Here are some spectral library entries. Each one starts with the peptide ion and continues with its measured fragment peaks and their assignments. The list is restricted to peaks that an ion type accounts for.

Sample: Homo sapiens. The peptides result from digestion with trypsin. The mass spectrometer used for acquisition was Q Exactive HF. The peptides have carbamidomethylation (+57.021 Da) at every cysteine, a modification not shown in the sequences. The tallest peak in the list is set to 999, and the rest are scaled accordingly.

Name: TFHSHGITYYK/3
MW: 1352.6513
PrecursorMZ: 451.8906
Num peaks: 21
110.071 348 imm H
120.081 661 imm F
129.102 999 y1-H2O
130.086 451 y1-NH3
136.076 794 imm Y
147.113 573 y1
221.128 919 a2
225.099 210 int(HS)
237.124 39 y3++
265.117 59 int(TY)
285.134 63 int(FH)
305.641 42 b5++
310.176 317 y2
473.238 64 y3
544.767 49 y9-NH3++
553.275 50 y9++
667.291 51 b6
744.388 124 y6
863.420 119 b8-H2O
881.442 122 b8
968.480 134 y8
ID confidence: 99%

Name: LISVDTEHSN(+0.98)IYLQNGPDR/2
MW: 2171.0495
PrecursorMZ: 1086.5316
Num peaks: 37
175.119 429 y1
199.180 264 a2
227.175 213 b2
296.197 165 b3-H2O
314.206 170 b3
444.219 428 y4
558.263 294 y5
669.291 80 y6-NH3
686.323 191 y6
707.836 184 y12++
758.391 65 b7
799.405 233 y7
822.886 165 y14++
867.454 78 a8
877.433 54 b8-H2O
880.398 244 y15++
895.452 245 b8
929.937 146 y16++
962.471 433 y8
973.441 337 y17++
982.484 78 b9
1075.542 241 y9
1077.526 374 precursor-H2O++
1097.526 89 b10
1190.571 366 y10
1210.609 197 b11
1277.613 999 y11
1373.662 151 b12
1414.669 930 y12
1486.749 74 b13
1543.725 237 y13
1614.806 96 b14
1644.757 175 y14
1728.843 60 b15
1759.790 376 y15
1945.878 65 y17
1997.930 156 b18
ID confidence: 98%

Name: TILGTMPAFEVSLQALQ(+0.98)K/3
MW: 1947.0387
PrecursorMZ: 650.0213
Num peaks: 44
141.102 34 int(PA-CO)
147.113 120 y1
169.097 129 int(PA)
173.128 207 int(SL-CO)
183.113 29 int(SL-H2O)
187.144 999 a2
197.128 34 b2-H2O
201.123 101 int(SL)
215.139 343 b2
242.150 79 int(LQ)
243.133 25 int(LQ(+0.98))
249.123 45 int(FE-CO)
254.150 47 int(LGT-H2O)
258.144 119 y2-H2O
272.159 156 int(LGT)
276.154 45 y2
277.118 128 int(FE)
313.187 43 int(LQA)
316.164 37 int(PAF)
328.222 29 b3
329.182 45 int(SLQ)
367.235 27 b4-H2O
389.236 46 y3
445.207 194 int(PAFE)
460.281 145 y4
468.282 42 b5-H2O
486.297 25 b5
544.277 31 int(PAFEV)
571.307 107 y5-NH3
588.334 195 y5
599.326 163 b6-H2O
617.338 155 b6
666.366 41 y12++
701.422 230 y6
767.410 82 b8-H2O
770.434 34 y7-H2O
785.429 37 b8
788.452 774 y7
887.521 392 y8
914.481 41 b9-H2O
1016.553 174 y9
1043.516 34 b10-H2O
1163.628 123 y10
1331.722 213 y12
ID confidence: 99%